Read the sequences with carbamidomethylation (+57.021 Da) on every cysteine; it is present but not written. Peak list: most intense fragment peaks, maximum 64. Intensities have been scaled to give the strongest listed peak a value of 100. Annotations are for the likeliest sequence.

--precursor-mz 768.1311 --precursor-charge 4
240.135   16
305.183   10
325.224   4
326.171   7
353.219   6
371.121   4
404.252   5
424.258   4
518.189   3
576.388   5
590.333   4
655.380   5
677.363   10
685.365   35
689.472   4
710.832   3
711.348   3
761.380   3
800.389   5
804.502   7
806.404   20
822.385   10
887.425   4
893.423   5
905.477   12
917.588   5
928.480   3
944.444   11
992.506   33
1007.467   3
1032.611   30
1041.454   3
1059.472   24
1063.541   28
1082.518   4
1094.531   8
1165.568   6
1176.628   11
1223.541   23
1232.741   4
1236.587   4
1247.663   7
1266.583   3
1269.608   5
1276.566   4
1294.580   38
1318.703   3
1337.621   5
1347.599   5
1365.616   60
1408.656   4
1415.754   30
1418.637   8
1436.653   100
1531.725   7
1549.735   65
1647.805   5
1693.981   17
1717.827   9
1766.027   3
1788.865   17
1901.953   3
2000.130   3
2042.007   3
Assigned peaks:
305.18,y3 +SAK
404.25,y4 +V
590.33,y5 +W
677.36,y6 +S
806.40,y7 +E
905.48,y8 +V
992.51,y9 +S
1063.54,y10 +A
1176.63,y11 +L
1247.66,y12 +A
Suggested sequence: GGGRPDMAQAGGTDAAALPQALASVESWVSAK [90%]
Theoretical neutral mass: 3068.4985 Da
Protein: Alanine--tRNA ligase (alaS, A0A2T4XVQ0)
Precursor neutral mass: 3068.495 Da
Residues the ladder does not order: G1-Q20, S30-K32

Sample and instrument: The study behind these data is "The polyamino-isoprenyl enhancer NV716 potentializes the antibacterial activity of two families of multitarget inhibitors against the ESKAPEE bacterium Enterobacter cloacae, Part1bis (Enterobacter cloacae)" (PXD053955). In terms of species, the sample is from Enterobacter cloacae. Sample details: strain: ATCC 23355; material: cell lysate; extract: streptavidin enrichment of click-labelled proteins. Digestion was done with trypsin. Acquired on Q Exactive Plus. The peak lists were processed by MaxQuant, which moves fragments of known charge to their 1+ m/z.